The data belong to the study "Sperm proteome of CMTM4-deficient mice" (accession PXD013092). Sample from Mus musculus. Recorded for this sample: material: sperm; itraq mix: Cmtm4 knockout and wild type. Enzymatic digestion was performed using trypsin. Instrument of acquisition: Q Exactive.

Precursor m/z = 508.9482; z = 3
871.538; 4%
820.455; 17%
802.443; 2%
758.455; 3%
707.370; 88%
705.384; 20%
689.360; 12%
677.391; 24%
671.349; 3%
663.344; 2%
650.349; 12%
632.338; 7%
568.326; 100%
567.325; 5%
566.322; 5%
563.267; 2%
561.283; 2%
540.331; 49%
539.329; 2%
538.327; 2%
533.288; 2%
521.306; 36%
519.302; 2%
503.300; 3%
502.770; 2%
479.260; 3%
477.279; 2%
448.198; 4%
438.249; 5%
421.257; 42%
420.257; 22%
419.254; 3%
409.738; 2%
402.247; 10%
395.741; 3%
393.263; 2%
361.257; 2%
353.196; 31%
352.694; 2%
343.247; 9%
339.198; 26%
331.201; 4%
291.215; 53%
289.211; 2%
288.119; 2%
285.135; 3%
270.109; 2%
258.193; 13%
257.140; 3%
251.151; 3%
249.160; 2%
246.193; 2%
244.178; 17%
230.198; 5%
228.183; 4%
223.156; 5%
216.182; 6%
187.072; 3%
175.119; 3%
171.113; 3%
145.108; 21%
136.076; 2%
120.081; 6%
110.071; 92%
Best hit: (itraq4)-LYFHIGETEK(itraq4)
Confidence: 99%
Modifications: an iTRAQ 4-plex tag on the N-terminus and an iTRAQ 4-plex tag on K10 | Chemical formula: C66[13C]6H109N15[15N]2O19 | Precursor mass error: +0.0 ppm | Bond coverage: 9 of 9 | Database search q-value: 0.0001 | Precursor neutral mass: 1523.823 Da | Residues whose order the peaks leave open: none
Peak labels: 568.326 (b3) | 110.071 (imm H) | 707.370 (y5) | 291.215 (y1) | 540.331 (a3) | 421.257 (b2) | 521.306 (y3) | 353.196 (b4++) | 677.391 (a4) | 420.257 (y2) | 145.108 (tag ion) | 705.384 (b4) | 820.455 (y6) | 258.193 (b1) | 689.360 (y5-H2O) | 650.349 (y4) | 402.247 (y2-H2O) | 632.338 (y4-H2O) | 120.081 (imm F) | 223.156 (HI-CO internal) | 230.198 (a1) | 438.249 (b6++) | 448.198 (YFH internal) | 285.135 (FH internal) | 187.072 (GE internal) | 257.140 (FH-CO internal) | 503.300 (y3-H2O) | 251.151 (HI internal) | 171.113 (IG internal) | 479.260 (y7++) | 561.283 (YFHI internal) | 270.109 (GET-H2O internal) | 136.076 (imm Y) | 288.119 (GET internal) | 393.263 (a2) | 502.770 (b7++) | 802.443 (y6-H2O) | 409.738 (b5++)